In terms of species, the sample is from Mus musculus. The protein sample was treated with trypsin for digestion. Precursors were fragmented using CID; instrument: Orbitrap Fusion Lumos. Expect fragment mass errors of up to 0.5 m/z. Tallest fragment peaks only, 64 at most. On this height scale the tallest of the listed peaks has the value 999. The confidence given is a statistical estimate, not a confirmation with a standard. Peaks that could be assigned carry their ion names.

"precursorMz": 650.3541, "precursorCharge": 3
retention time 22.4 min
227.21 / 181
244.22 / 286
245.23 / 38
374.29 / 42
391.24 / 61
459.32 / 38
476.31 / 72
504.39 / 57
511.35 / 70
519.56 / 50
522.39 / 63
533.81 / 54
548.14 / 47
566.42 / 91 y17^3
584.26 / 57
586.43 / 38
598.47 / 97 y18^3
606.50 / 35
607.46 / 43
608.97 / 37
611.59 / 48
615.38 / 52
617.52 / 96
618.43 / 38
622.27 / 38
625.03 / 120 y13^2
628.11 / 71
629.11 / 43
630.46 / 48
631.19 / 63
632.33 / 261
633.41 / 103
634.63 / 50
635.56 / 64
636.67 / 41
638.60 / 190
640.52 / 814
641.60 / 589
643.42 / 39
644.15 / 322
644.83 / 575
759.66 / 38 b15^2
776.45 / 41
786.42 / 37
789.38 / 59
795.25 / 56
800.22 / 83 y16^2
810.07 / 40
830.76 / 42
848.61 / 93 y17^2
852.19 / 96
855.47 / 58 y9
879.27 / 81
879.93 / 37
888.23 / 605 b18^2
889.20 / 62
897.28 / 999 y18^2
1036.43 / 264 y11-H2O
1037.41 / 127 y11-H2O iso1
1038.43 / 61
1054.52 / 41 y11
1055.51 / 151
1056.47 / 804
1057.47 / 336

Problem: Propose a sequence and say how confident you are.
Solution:
  RPPPPRPPQAPPSAAAADR - 0.99

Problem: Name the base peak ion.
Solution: m/z 897.28 is y18^2: the last 18 residues (PPPPRPPQAPPSAAAADR), charge 2+.

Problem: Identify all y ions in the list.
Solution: y9, y11, y13, y16, y17 and y18.

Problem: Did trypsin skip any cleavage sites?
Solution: The peptide contains none.

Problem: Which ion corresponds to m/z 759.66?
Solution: mz=759.66; ion=b15^2; description=the first 15 residues (RPPPPRPPQAPPSAA), charge 2+